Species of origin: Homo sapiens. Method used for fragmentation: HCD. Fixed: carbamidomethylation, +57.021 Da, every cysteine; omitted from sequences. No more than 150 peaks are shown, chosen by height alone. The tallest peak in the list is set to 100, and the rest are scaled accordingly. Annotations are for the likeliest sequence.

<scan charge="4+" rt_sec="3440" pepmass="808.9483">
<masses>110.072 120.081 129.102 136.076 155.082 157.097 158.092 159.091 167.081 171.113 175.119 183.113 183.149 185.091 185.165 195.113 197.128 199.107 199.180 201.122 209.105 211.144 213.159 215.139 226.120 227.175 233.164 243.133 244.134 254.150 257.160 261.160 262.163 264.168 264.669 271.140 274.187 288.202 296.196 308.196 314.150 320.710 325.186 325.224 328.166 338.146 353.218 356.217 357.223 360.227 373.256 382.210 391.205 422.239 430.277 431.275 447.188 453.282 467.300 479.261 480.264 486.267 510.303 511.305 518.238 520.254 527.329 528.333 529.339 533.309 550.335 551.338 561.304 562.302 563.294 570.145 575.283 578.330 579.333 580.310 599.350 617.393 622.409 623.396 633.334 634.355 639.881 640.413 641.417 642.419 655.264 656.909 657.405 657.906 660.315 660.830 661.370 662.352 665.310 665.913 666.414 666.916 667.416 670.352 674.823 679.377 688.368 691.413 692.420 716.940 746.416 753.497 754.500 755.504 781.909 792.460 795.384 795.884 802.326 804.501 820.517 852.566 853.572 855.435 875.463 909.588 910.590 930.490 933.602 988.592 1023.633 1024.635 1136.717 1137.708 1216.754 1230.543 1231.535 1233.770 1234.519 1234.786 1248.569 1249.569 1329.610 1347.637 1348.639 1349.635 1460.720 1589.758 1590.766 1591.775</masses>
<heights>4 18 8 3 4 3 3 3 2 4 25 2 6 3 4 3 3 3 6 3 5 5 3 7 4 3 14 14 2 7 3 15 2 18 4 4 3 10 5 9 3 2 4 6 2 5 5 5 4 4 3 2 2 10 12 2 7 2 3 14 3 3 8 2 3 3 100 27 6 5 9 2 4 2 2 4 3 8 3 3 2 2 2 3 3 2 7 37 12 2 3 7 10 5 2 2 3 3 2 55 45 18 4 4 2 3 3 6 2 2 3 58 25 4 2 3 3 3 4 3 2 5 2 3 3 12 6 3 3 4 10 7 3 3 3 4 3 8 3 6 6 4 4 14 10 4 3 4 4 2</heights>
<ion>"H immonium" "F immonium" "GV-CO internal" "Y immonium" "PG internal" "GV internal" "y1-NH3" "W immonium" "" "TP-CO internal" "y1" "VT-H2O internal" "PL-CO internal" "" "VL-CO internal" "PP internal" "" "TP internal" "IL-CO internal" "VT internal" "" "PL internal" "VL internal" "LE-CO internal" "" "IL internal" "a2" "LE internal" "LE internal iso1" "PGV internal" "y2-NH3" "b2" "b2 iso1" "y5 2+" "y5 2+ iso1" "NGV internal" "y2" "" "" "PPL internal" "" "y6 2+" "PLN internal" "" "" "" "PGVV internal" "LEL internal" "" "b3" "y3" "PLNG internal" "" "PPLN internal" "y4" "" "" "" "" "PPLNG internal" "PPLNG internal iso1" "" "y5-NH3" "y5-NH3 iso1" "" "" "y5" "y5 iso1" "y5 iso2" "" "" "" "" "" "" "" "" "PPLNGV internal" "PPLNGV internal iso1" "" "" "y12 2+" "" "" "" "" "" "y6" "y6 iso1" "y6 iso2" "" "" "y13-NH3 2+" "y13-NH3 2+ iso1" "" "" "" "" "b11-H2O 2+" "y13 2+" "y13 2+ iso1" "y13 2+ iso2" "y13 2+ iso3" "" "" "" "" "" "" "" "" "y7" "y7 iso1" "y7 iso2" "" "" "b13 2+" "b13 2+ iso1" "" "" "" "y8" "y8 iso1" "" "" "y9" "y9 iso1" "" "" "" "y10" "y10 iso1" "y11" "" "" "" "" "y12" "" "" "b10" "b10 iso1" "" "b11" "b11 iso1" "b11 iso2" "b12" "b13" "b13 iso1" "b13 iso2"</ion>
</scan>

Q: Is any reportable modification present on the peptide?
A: Modifications to report: none.

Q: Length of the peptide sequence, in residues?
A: Residue count: 29.

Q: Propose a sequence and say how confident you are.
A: IFVYWTHEDGVLELVTPPLNGVILPGVVR
Assignment confidence: 99%
Alternative assignments: none

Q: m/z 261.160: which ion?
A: At m/z 261.160: b2, corresponding to the first 2 residues (IF), charge 1+.

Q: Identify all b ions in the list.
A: b2, b3, b10, b11, b12 and b13.